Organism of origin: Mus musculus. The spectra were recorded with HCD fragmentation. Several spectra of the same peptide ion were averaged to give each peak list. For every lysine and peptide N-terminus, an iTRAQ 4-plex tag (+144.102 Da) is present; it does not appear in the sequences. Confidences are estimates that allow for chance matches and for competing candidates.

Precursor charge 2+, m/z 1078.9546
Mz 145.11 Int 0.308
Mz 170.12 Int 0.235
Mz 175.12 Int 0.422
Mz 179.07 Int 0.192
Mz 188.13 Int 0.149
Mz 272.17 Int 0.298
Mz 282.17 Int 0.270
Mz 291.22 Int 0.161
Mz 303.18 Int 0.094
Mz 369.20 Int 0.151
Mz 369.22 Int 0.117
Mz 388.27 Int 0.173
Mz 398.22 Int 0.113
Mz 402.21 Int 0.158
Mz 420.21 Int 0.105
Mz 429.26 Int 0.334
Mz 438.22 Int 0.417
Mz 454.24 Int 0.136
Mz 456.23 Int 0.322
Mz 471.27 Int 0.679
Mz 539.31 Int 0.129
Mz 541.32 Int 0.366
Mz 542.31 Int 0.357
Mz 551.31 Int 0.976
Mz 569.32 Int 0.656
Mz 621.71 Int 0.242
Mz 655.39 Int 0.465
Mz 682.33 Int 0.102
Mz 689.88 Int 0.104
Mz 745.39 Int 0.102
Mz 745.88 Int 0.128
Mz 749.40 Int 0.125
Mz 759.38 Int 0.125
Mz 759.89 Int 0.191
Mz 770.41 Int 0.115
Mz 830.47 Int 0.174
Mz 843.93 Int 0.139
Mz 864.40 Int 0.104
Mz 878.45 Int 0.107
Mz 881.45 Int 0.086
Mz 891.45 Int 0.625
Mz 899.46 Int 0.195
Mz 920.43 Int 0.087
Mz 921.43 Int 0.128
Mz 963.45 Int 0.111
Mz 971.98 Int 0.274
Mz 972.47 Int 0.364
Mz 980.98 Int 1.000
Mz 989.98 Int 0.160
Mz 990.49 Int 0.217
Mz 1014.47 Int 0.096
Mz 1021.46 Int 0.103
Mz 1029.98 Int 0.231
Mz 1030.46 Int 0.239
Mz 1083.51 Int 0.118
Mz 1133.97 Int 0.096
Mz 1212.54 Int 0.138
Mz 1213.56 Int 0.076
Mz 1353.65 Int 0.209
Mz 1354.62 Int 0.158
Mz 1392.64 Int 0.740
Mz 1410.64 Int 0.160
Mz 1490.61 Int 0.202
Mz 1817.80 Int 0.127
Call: HSSLPT[+79.9663]ES[+79.9663]DEDIAPAQR
Confidence in the match: 95%
Theoretical neutral mass: 2155.8946 Da | Cleavages seen: 11 of 16 | From protein: AP-3 complex subunit delta-1 (Ap3d1, O54774) | Protein positions: 753-769 | Taxon: Mus musculus | Order taken from the database: P5-D9, P14-A15
Annotated peaks: y1 175.12, y2 303.18, y4 471.27, y5 542.31, y6 655.39, y7 770.41, y8 899.46, b1 282.17, b2 369.20, b3 456.23, b4 569.32, y4-NH3 454.24, y8-H2O 881.45, y10-H3PO4 1083.51, y11-H3PO4 1212.54, y13-H3PO4 1490.61, b3-H2O 438.22, b4-H2O 551.31, b7-H3PO4 878.45, a4 541.32, p-H3PO4^2 1029.98, cleaved tag 145.11, p-H3PO4^2 isotope 1030.46